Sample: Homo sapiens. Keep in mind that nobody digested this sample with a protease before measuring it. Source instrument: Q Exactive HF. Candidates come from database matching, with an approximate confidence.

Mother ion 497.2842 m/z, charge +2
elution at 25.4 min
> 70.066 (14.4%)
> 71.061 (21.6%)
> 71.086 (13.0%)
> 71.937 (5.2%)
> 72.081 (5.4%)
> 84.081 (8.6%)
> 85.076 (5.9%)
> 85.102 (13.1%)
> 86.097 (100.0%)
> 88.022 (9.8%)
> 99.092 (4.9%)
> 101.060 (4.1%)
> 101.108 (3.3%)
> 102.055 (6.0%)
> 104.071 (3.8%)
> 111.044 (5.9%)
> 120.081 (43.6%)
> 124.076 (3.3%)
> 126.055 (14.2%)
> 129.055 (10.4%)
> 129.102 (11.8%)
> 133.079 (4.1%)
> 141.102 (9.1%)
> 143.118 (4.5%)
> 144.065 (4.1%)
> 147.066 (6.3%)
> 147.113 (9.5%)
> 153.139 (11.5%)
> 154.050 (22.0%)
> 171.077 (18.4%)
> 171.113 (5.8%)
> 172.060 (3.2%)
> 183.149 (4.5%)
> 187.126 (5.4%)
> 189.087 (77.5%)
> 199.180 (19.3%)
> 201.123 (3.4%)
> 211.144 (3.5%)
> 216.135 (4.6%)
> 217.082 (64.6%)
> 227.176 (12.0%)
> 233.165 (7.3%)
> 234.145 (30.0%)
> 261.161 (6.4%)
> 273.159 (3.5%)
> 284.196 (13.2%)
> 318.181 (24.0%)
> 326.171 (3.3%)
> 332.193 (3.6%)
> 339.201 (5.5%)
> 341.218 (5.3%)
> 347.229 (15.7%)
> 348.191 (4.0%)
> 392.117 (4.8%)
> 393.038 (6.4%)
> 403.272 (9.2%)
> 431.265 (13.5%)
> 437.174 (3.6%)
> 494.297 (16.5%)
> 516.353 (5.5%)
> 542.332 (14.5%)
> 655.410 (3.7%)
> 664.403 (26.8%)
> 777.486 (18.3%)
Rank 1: TDLGIFIKS
Confidence in the match: very strong, 99%
Chemical formula: C46H76N10O14 | Calculated monoisotopic mass: 992.5542 Da | Mass error: -0.4 ppm | Bond coverage: 5 of 8 | Neutral mass: 992.554 Da
Fragment matches: 234.145 is y2 +KS; 347.229 is y3 +I; 494.297 is y4 +F; 664.403 is y6 +GI; 777.486 is y7 +L; 217.082 is b2 +TD; 216.135 is y2-H2O; 189.087 is a2; 143.118 is LG-CO internal; 171.113 is LG internal; 233.165 is IF-CO internal; 261.161 is IF internal; 284.196 is LGI internal; 318.181 is GIF internal; 431.265 is LGIF internal; 84.081 is imm K-NH3; 86.097 is imm L/I; 101.108 is imm K; 120.081 is imm F